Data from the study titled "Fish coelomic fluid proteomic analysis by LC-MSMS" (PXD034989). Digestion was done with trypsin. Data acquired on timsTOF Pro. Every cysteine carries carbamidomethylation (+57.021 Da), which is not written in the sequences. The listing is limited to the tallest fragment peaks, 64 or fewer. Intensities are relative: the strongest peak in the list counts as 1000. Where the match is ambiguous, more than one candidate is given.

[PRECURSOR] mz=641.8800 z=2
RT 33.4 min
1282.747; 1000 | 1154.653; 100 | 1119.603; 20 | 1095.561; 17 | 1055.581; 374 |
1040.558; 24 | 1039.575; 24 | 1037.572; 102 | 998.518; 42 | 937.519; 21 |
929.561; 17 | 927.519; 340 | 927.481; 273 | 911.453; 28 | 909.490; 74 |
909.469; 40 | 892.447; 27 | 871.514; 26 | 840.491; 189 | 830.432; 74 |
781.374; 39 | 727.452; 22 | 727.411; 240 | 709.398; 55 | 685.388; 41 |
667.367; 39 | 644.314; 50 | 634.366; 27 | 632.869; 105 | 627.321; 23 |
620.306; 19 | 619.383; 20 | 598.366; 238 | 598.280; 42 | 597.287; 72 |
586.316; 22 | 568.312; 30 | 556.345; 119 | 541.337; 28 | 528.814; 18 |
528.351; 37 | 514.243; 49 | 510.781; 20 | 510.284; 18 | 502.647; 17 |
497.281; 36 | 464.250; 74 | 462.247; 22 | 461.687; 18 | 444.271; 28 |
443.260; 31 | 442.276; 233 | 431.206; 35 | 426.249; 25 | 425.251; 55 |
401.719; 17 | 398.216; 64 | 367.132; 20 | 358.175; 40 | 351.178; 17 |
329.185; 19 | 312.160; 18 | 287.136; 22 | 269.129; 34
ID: KVQSLEGVPLRG
Confidence in the match: 99%
Molecular formula: C56H99N17O17
Calculated mass: 1281.7405 Da
Mass error: +3.9 ppm
Intensity explained: 66%
Bonds covered: 8 of 11
Source protein: Destrin-like (cfl1l, A0A8C9YPG2)
Protein positions: 150-161
Observed mass: 1281.745 Da
Residues the ladder does not order: P9-G12
Peak labels:
- 1282.75: parent
- 1055.58: y10
- 927.52: y9
- 727.41: y7
- 598.37: y6
- 442.28: y4
- 840.49: y8
- 556.35: b5
- 632.87: parent-H2O 2+
- 1037.57: y10-H2O
- 1154.65: y11
- 425.25: b4-H2O
- 709.40: y7-H2O
- 685.39: b6
- 667.37: b6-H2O
- 528.35: a5
- 443.26: b4
- 541.34: y5